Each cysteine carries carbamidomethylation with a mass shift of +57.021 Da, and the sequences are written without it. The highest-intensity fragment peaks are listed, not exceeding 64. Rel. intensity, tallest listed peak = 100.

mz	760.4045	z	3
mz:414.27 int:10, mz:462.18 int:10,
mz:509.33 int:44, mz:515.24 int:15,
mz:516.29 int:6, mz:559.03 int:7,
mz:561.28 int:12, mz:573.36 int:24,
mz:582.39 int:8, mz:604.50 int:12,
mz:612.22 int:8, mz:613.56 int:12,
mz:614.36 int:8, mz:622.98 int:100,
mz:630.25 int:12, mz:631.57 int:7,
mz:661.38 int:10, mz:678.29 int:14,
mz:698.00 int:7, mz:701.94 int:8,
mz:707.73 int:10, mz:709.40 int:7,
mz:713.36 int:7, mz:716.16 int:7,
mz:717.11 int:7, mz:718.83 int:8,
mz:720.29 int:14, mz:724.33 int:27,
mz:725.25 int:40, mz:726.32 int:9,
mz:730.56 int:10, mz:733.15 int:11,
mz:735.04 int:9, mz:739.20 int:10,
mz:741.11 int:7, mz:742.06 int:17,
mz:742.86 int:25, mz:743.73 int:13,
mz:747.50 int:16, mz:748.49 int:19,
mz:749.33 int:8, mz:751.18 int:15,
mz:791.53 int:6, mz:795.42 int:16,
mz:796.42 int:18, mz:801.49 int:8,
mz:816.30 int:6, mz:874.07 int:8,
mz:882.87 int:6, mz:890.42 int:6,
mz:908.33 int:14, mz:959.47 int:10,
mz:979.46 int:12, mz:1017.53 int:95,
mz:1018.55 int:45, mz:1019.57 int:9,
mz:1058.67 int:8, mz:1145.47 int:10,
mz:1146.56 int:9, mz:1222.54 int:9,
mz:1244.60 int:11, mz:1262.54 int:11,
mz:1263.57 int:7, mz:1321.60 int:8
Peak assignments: y4 = 414.27, y5 +T = 515.24, y6 +Y = 678.29, y7 +L = 791.53, y9 +PE = 1017.53, y9²⁺ = 509.33, y10²⁺ +V = 559.03, y15²⁺ = 816.30, b5 = 462.18, b8 +SVV = 747.50, b12²⁺ = 582.39, b13 +V = 1262.54, b16²⁺ +PEL = 801.49, b17²⁺ +Y = 882.87, y6-NH3 = 661.38, b7-H2O = 630.25, b12-H2O²⁺ = 573.36, b13-H2O = 1244.60, b13-H2O²⁺ = 622.98, b17-H2O²⁺ = 874.07, y5 iso1 = 516.29, y9 iso1 = 1018.55, b13 iso1 = 1263.57
Best hit: ATSDSSVVTTITVPELYTPGLK
Confidence: 90%
Elemental formula: C101H167N23O36
Calculated monoisotopic mass: 2278.1944 Da
Share of listed intensity explained: 50%
Observed mass: 2278.192 Da

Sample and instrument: Enzymatic digestion was performed using trypsin. The peptide ions were fragmented by CID. Fragment masses are of low resolution, good to about 0.5 m/z.